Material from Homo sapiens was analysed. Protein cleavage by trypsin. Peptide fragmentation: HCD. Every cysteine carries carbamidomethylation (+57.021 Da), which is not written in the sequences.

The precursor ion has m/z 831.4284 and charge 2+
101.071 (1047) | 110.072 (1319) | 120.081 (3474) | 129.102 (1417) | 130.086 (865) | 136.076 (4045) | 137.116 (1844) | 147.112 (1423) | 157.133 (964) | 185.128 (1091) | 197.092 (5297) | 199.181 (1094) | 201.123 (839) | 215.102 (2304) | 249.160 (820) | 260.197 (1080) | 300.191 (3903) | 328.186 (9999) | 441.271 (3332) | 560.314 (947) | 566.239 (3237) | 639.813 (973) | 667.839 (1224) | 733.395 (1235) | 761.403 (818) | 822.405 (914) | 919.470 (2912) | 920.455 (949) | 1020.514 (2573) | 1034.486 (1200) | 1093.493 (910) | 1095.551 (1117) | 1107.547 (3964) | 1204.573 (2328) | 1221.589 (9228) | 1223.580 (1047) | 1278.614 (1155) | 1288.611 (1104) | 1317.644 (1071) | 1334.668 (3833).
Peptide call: [Acetyl]-TALINSTGEEVAMRK
ID confidence: 0.99
Modified residues: acetylation on the N-terminus | Chemical formula: C69H120N20O25S | Calculated mass: 1660.8454 Da | Protein match: Prelamin-A/C (LMNA, P02545) | Residues: 528-542 | Measured neutral mass: 1660.842 Da
Ion assignments:
101.071 (1047) "?" | 110.072 (1319) "?" | 120.081 (3474) "?" | 129.102 (1417) "y1-H2O" | 130.086 (865) "y1-NH3" | 136.076 (4045) "?" | 137.116 (1844) "?" | 147.112 (1423) "y1" | 157.133 (964) "internal AL-CO" | 185.128 (1091) "internal AL" | 197.092 (5297) "b2-H2O" | 199.181 (1094) "?" | 201.123 (839) "?" | 215.102 (2304) "b2" | 249.160 (820) "?" | 260.197 (1080) "?" | 300.191 (3903) "a3" | 328.186 (9999) "b3" | 441.271 (3332) "b4" | 560.314 (947) "?" | 566.239 (3237) "?" | 639.813 (973) "?" | 667.839 (1224) "y12 2+" | 733.395 (1235) "y6" | 761.403 (818) "?" | 822.405 (914) "?" | 919.470 (2912) "y8" | 920.455 (949) "?" | 1020.514 (2573) "y9" | 1034.486 (1200) "?" | 1093.493 (910) "?" | 1095.551 (1117) "?" | 1107.547 (3964) "y10" | 1204.573 (2328) "y11-NH3" | 1221.589 (9228) "y11" | 1223.580 (1047) "?" | 1278.614 (1155) "?" | 1288.611 (1104) "?" | 1317.644 (1071) "y12-NH3" | 1334.668 (3833) "y12".